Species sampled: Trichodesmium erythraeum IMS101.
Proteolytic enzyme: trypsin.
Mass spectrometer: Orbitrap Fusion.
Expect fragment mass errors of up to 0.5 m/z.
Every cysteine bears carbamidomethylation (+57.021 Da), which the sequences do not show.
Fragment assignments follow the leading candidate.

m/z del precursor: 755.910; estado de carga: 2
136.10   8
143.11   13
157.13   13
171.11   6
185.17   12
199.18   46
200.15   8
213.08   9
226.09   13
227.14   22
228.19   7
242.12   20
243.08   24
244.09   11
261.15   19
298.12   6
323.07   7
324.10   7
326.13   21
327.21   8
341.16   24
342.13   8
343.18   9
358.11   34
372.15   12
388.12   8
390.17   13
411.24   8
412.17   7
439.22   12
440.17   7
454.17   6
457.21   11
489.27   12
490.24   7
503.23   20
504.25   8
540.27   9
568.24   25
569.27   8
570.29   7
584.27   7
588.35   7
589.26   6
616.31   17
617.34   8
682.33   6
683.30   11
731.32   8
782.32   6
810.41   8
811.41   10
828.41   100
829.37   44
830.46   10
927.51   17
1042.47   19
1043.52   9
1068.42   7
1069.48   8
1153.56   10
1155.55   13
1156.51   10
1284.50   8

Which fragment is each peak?
199.18: a2, 227.14: b2, 243.08: y2-H2O, 261.15: y2, 323.07: b3-H2O, 324.10: b3-NH3, 341.16: b3, 372.15: y3-H2O, 390.17: y3, 503.23: y4, 504.25: y4 isotope, 584.27: b5, 616.31: y5, 617.34: y5 isotope, 683.30: b6, 731.32: y6, 810.41: y7-H2O, 811.41: y7-NH3, 828.41: y7, 829.37: y7 isotope, 927.51: y8, 1042.47: y9, 1043.52: y9 isotope, 1153.56: y10-NH3, 1284.50: y11

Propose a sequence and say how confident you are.
IINQDVPDILENK
Estimated confidence: almost certain, 99%

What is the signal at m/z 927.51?
mz=927.51; ion=y8; description=the last 8 residues (VPDILENK), charge 1+

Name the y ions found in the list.
y2, y3, y4, y5, y6, y7, y8, y9 and y11.

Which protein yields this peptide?
ATPase AAA-2 (Tery_3380, Q10Z43), residues 225 to 237.

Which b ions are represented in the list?
b2, b3, b5 and b6.